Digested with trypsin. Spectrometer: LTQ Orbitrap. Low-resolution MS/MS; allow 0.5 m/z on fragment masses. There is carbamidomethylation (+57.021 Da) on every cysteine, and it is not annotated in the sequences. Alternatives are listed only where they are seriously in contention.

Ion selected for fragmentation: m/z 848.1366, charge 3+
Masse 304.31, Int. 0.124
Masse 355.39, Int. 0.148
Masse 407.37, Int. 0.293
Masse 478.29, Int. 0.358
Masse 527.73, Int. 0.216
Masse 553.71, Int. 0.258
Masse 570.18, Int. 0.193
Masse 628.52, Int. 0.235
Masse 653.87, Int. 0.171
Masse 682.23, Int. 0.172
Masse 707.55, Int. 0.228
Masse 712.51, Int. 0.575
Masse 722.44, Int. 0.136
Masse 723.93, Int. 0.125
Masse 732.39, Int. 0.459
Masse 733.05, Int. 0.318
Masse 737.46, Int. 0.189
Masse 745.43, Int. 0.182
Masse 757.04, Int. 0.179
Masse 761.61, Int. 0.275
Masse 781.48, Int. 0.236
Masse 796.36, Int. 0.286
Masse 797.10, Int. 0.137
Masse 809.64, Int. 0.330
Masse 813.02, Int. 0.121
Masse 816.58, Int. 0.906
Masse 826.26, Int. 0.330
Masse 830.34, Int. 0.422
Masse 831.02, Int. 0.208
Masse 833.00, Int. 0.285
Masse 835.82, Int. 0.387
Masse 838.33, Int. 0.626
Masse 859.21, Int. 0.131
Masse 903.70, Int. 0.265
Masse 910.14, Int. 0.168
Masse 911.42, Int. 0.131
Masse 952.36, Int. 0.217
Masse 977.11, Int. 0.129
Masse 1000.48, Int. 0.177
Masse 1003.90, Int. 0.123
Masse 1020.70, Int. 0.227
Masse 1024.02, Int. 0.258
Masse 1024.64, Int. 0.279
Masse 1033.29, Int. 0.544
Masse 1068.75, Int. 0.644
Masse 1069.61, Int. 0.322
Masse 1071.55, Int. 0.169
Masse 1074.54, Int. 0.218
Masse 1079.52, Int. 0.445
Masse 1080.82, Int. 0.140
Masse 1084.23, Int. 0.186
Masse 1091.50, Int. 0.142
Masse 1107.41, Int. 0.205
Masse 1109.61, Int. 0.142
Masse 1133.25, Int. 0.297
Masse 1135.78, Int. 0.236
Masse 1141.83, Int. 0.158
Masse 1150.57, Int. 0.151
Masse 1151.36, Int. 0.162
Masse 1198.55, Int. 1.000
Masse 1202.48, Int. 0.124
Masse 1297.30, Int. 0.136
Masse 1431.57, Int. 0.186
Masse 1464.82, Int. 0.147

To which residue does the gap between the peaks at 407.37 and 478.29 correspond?
The observed gap, 70.92, agrees with the residue mass of alanine (A), 71.04.

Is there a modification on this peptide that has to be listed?
None.

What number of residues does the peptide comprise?
Residue count: 24.

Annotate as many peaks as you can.
y3 +FIK (407.37); y4 +A (478.29); y7 +CSL (838.33); y9 +QL (1079.52); y10 +A (1150.57); y17 2+ (903.70); b7 (737.46); b10 +ISS (1024.64); b15 2+ (732.39); b16 2+ +Q (796.36); b20 2+ (1033.29); b21 2+ +A (1068.75); b23 2+ +FI (1198.55); y13-H2O 2+ (707.55); b20-H2O 2+ (1024.02); b22-H2O 2+ (1133.25)

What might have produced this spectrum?
IRPADPSISSSPALAQLCSLAFIK (0.99)

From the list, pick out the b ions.
b7, b10, b15, b16, b20, b21 and b23.

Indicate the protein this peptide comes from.
Ribonuclease (Os02g0523500, Q6H547), residues 832 to 855 (not unique: other genes encoding it, 2).